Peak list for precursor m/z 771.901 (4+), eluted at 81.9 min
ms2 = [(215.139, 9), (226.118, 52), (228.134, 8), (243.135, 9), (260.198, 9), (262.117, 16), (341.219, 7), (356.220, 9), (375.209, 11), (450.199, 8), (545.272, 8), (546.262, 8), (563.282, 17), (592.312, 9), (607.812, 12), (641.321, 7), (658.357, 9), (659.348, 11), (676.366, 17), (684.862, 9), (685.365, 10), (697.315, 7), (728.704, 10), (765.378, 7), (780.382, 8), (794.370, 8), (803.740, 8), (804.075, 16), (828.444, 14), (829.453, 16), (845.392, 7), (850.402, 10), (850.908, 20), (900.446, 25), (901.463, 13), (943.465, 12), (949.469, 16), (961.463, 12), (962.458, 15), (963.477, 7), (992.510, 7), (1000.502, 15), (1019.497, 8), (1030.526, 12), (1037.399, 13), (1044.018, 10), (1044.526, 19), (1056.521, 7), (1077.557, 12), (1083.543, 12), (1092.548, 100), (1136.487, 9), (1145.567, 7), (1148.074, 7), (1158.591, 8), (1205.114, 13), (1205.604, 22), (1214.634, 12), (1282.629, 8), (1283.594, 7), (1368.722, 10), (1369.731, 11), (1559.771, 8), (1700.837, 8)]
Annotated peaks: 260.198 [y2 +IK]; 592.312 [y5 +SC[Propionamide]A]; 850.402 [y7 +EE]; 949.469 [y8 +V]; 1077.557 [y9 +K]; 1214.634 [y10 +H]; 607.812 [y10 2+]; 794.370 [y13 2+ +EED]; 1700.837 [y14 +L]; 850.908 [y14 2+]; 900.446 [y15 2+ +V]; 1000.502 [y17 2+ +SI]; 1044.018 [y18 2+ +S]; 1092.548 [y19 2+ +P]; 728.704 [y19 3+]; 1205.114 [y21 2+ +PQ]; 803.740 [y21 3+]; 450.199 [b4]; 563.282 [b5 +L]; 676.366 [b6 +L]; 901.463 [b8 +PQ]; 1083.543 [y19-H2O 2+]; 1148.074 [y20-NH3 2+]; 545.272 [b5-H2O]; 546.262 [b5-NH3]; 658.357 [b6-H2O]; 659.348 [b6-NH3]; 215.139 [internal LE-CO]; 226.118 [internal PQ]; 228.134 [internal NL]; 243.135 [internal LE]; 262.117 [internal FN]; 341.219 [internal NLL]; 804.075 [y21 3+ isotope]; 1044.526 [y18 2+ isotope]
Candidates, best first:
* TSFNLLPQPSSIVLEEDHKVEESC[Propionamide]AIK: 70%

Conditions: The sample originates from Homo sapiens. Recorded for this sample: material: cells; extract: anti-Flag immunoprecipitation. Proteolytic enzyme: trypsin. Precursors were fragmented using HCD; instrument: Q Exactive HF.